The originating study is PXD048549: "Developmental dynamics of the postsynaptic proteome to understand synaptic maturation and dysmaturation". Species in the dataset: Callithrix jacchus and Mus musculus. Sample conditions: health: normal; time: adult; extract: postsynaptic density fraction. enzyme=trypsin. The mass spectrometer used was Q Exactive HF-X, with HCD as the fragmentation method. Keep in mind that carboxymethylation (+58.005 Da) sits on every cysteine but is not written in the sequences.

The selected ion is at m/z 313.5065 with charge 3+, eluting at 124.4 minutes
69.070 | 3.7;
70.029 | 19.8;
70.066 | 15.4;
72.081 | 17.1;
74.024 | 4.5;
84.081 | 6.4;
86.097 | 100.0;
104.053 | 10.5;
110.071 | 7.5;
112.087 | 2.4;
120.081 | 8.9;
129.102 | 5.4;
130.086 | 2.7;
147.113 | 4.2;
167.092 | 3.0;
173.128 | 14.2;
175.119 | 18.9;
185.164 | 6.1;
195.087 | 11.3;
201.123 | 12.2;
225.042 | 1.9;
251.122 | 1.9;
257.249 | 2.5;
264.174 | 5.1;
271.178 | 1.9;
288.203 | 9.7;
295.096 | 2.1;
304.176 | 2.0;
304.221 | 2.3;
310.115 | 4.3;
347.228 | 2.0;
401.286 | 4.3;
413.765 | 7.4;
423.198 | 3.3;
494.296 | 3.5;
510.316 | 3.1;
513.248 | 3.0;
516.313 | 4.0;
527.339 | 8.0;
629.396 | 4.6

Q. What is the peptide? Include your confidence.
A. N[Deamidated]GHIDIIR (confidence 95%)

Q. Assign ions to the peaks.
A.
- 175.119: y1 +R
- 288.203: y2 +I
- 401.286: y3 +I
- 516.313: y4 +D
- 629.396: y5 +I
- 310.115: b3 +N[Deamidated]GH
- 423.198: b4 +I
- 271.178: y2-NH3
- 167.092: int(GH-CO)
- 195.087: int(GH)
- 86.097: imm. L/I
- 110.071: imm. H
- 112.087: imm. R-NH3

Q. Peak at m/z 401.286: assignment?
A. Peak m/z 401.286 -> y3: the last 3 residues (IIR), charge 1+.

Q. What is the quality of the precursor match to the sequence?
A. The calculated m/z comes out at 313.5067, for an error of -0.5 ppm.

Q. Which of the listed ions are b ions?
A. b3 and b4.

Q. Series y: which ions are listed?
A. y1, y2, y3, y4 and y5.